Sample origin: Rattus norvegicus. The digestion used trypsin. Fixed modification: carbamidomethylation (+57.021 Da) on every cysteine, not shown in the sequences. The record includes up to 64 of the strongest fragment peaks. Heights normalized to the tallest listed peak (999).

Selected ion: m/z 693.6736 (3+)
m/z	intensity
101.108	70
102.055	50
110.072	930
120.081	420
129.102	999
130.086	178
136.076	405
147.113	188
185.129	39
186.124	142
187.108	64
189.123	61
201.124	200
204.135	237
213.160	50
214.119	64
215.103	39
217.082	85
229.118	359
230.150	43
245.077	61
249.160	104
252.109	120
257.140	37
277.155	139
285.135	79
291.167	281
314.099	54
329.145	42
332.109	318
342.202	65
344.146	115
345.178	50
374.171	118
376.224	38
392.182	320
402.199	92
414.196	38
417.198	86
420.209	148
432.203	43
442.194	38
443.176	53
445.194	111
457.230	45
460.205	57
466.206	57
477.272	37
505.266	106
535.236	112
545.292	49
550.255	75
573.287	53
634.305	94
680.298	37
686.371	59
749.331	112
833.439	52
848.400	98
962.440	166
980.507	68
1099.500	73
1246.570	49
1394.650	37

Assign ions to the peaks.
y1-H2O at 129.10 | Imm-H at 110.07 | Imm-F at 120.08 | int DI at 229.12 | int TDD at 332.11 | y3 at 291.17 | y2 at 204.14 | int DI-CO at 201.12 | y1 at 147.11 | y1-NH3 at 130.09 | y9 at 962.44 | y4 at 420.21 | y2-H2O at 186.12 | int HN at 252.11 | int DDI at 344.15 | y5 at 535.24 | y7 at 749.33 | int TDDI at 445.19 | y8 at 848.40 | y6 at 634.31 | y4-H2O at 402.20 | int TD at 217.08 | int FH at 285.14 | y10²⁺ at 550.26 | y10 at 1099.50 | a1 at 101.11 | b8 at 980.51 | int DII at 342.20 | y2-NH3 at 187.11 | int NV at 214.12 | int DE at 245.08 | b6 at 686.37 | b4 at 460.21 | int HNVN(deam) at 466.21 | int TDD-H2O at 314.10 | b4-NH3 at 443.18 | b5 at 573.29 | b7 at 833.44 | Imm-E at 102.06 | b3 at 345.18 | a5 at 545.29 | y11 at 1246.57 | int DDII at 457.23 | b2 at 230.15 | int FFH at 432.20 | int NVN(deam) at 329.15 | int VN(deam) at 215.10 | b4-H2O at 442.19 | int FH-CO at 257.14

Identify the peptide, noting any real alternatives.
KTDDIIFFHNVN(deam)VDESGK, probability 99%

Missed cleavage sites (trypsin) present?
Number missed: 1, directly after K1.

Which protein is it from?
Odorant binding protein I f (Obp1f, Q9QYU9), residues 109 to 126.

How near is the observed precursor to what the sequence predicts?
The calculated m/z equals 693.6725; accordingly, the error equals +1.6 ppm.

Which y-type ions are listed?
y1, y2, y3, y4, y5, y6, y7, y8, y9, y10 and y11.